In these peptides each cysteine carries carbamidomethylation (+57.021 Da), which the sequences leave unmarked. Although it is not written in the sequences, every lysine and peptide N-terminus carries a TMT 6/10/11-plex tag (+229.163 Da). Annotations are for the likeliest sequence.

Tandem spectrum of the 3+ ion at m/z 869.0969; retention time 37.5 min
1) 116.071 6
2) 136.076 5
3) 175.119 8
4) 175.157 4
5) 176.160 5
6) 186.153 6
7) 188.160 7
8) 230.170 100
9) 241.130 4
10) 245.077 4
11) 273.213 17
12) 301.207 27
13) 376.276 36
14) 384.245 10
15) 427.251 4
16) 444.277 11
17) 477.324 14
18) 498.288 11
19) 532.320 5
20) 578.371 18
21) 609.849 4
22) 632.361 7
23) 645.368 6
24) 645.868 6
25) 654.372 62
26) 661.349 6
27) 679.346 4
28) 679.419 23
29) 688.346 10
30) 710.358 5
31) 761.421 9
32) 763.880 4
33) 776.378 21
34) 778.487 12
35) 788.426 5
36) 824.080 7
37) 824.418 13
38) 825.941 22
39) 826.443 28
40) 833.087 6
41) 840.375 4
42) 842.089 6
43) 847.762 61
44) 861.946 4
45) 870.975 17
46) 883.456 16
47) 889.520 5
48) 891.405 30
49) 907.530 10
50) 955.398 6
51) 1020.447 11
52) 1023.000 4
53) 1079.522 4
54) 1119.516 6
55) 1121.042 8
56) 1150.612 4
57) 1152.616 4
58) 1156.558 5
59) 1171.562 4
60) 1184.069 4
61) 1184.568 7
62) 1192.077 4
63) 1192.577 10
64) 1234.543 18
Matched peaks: 376.276 (y1) | 477.324 (y2) | 578.371 (y3) | 679.419 (y4) | 778.487 (y5) | 907.530 (y6) | 532.320 (y7^2) | 654.372 (y9^2) | 761.421 (y11^2) | 825.941 (y12^2) | 883.456 (y13^2) | 1079.522 (y16^2) | 301.207 (b1) | 840.375 (b5) | 955.398 (b6) | 889.520 (y6-H2O) | 645.368 (y9-H2O^2) | 384.245 (b2-CH4SO) | 498.288 (b3-CH4SO) | 661.349 (b4-CH4SO) | 776.378 (b5-CH4SO) | 891.405 (b6-CH4SO) | 1020.447 (b7-CH4SO) | 1119.516 (b8-CH4SO) | 1234.543 (b9-CH4SO) | 273.213 (a1) | 847.762 (p-CH4SO^3) | 136.076 (immonium Y) | 230.170 (cleaved tag) | 645.868 (y9-H2O^2 13C) | 826.443 (y12^2 13C)
Assignment: AM(ox)NYDDEVDE(me)TREVTTTK 0.75 or AM(ox)NYDDEVDETR(me)EVTTTK 0.05
Positional isomers that this scan does not fully resolve.
Precursor neutral mass: 2604.269 Da

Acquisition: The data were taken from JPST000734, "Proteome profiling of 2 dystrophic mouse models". Source organism: Mus musculus. Experimental condition: strain: C57BL/6 background; material: tibialis anterior muscle; health: mixed: healthy and Duchenne muscular dystrophy models; multiplexed genotypes: wild type, mdx, mdx52 (3 mice each); fraction: IEF fraction 24. Proteins were cut into peptides with trypsin. Instrument and fragmentation method: Q Exactive, HCD.